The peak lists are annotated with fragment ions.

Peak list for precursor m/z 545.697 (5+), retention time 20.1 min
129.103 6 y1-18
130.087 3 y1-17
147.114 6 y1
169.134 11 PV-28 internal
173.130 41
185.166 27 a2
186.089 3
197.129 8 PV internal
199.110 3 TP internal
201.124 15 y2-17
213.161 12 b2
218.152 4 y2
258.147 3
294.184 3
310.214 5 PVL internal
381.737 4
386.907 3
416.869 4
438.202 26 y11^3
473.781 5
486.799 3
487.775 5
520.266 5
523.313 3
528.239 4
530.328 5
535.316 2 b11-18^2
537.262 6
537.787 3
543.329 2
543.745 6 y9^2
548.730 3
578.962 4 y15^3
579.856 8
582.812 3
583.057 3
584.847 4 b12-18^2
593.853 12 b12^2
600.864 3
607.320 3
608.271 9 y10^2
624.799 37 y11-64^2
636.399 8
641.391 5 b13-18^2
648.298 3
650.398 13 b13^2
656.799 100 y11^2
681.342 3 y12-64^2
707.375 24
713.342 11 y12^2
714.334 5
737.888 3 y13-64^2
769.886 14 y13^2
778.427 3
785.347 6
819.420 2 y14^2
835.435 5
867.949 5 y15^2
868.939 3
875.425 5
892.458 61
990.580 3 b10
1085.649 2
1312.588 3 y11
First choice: LVSPHGGKLTPVLLPESERADYM[Oxidation]AK
Reliability: highly likely, 90%
Elemental formula: C121H198N32O37S
Calculated monoisotopic mass: 2723.4316 Da
Backbone bonds with an ion: 10 of 24
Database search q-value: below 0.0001
Protein: Sulfate adenylyltransferase (sat, A0A8S0WL52)
Species: Acididesulfobacillus acetoxydans
Measured neutral mass: 2723.449 Da
Residues the ladder does not order: L1-V2, S3-T10, S17-M23

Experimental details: The sample was taken from Acididesulfobacillus acetoxydans. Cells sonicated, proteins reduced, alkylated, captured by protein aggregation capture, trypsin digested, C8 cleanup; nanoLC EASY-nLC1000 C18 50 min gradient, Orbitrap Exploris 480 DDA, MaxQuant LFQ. Enzyme: trypsin. Spectra were recorded on Orbitrap Exploris 480 using HCD fragmentation.